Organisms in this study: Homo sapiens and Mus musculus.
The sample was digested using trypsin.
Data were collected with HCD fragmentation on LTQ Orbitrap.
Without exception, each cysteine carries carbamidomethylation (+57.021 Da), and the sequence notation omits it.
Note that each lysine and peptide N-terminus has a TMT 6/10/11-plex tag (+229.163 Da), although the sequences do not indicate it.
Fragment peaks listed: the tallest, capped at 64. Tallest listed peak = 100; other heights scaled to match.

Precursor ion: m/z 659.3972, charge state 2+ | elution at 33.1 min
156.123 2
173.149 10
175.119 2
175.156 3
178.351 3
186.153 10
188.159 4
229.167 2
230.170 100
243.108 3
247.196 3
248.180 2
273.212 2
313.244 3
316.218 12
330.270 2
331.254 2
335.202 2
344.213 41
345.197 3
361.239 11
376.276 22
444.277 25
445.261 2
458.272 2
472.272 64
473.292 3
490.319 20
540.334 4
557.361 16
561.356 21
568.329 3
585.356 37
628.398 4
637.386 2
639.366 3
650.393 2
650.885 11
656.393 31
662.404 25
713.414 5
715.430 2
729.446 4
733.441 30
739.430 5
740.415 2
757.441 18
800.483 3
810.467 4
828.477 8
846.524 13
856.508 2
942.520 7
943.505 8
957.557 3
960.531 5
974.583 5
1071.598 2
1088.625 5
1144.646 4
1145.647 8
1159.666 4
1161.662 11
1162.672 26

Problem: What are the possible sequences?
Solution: NQLATANK
Confidence: confident, 99%
Next best: n/a

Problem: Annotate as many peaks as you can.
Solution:
230.170	tag ion
472.272	b2
344.213	b1
585.356	b3
656.393	b4
733.441	y5
662.404	y4
444.277	a2
376.276	y1
561.356	y3
490.319	y2
757.441	b5
557.361	a3
846.524	y6
316.218	a1
650.885	precursor-NH3^2+
828.477	b6
942.520	b7
739.430	b5-H2O
974.583	y7
628.398	a4
729.446	a5
810.467	b6-H2O
957.557	y7-NH3
639.366	b4-NH3
473.292	y2-NH3
568.329	b3-NH3
800.483	a6
650.393	precursor-H2O^2+
740.415	b5-NH3
715.430	y5-H2O

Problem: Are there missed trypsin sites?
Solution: It has none.

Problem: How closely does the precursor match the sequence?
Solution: Against the calculated m/z of 659.3982, the error is -1.5 ppm.

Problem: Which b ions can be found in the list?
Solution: b1, b2, b3, b4, b5, b6 and b7.

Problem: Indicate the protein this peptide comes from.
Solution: Peroxisomal bifunctional enzyme (EHHADH, Q08426, Homo sapiens), residues 331 to 338.